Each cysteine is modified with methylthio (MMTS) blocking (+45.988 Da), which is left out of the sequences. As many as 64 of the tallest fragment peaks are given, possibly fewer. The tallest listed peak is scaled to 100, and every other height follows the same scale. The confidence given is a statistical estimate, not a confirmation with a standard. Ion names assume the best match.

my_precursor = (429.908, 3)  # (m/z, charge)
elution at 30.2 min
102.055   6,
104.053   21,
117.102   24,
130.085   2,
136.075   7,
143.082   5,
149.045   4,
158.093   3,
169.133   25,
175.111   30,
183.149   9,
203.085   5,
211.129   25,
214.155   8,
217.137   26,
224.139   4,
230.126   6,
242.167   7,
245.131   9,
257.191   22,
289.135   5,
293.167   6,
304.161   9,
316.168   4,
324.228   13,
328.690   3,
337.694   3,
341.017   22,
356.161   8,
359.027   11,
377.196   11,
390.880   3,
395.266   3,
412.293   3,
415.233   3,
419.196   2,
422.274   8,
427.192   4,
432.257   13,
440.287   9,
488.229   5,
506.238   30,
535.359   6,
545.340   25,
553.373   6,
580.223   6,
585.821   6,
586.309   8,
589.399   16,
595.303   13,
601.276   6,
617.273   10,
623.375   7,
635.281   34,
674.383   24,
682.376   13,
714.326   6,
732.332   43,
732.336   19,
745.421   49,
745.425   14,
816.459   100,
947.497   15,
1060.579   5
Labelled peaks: y2 (304.16) | y3 (432.26) | y4 (545.34) | y5 (674.38) | y5 2+ (337.69) | y6 (745.42) | y7 (816.46) | y8 (947.50) | y9 (1060.58) | y1-NH3 (158.09) | y3-NH3 (415.23) | y5-H2O 2+ (328.69) | y10-H2O 2+ (585.82) | y10-NH3 2+ (586.31) | int(LMA) (316.17) | immonium E (102.06) | immonium M (104.05)
Sequence: VQLMAAELKER (confidence 0.99)
Mods: none
Calculated mass: 1286.7017 Da
Share of listed intensity explained: 35%
Backbone bonds with an ion: 8 of 10
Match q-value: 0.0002
Protein match: Vitellogenin (EOD39_12989, A0A662YPP2)
Probable second peptide in the scan: KTPLLPEEAMR/3 at m/z 428.90, with y3 (377.20) | b4 (440.29) | y4 (506.24) | b5 (553.37) | y5 (635.28) | y6 (732.33)

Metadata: Species: Acipenser baerii. Digestion enzyme: trypsin. Tandem mass spectra were obtained on Orbitrap Exploris 480.